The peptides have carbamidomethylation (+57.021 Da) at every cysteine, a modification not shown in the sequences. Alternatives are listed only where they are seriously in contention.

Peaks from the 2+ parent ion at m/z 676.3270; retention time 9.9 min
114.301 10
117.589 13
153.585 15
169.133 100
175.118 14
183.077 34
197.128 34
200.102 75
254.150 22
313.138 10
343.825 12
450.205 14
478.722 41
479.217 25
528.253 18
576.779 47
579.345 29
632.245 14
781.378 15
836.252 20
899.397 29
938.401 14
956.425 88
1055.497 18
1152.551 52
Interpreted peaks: 175.118: y1 +R; 899.397: y8; 450.205: y8(2+); 956.425: y9 +G; 478.722: y9(2+); 1055.497: y10 +V; 528.253: y10(2+); 1152.551: y11 +P; 576.779: y11(2+); 200.102: b2 +AQ; 183.077: b2-NH3; 169.133: int. PV-CO; 197.128: int. PV; 254.150: int. PVG
Proposed peptide: AQPVGPTCHTGAR (90%)
Backbone bonds with an ion: 5 of 12; Protein: Histidine biosynthesis bifunctional protein HisIE (hisI, A0A0K2G8U1); Protein positions: 88-100; Taxon: Nitrospira moscoviensis; Observed mass: 1350.639 Da

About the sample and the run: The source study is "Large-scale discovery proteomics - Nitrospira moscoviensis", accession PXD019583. Organism(s): Nitrospira moscoviensis. Experimental condition: run type: fraction series; strain: M-1; genome: NZ_CP011801.1; material: cells; medium: NOB mineral salts medium with nitrite; setting: membrane bioreactor, steady state; extract: soluble protein fraction, high pH reversed-phase fractionated; fraction: high pH fraction 3. Protease used: trypsin. The instrument in this experiment was Q Exactive.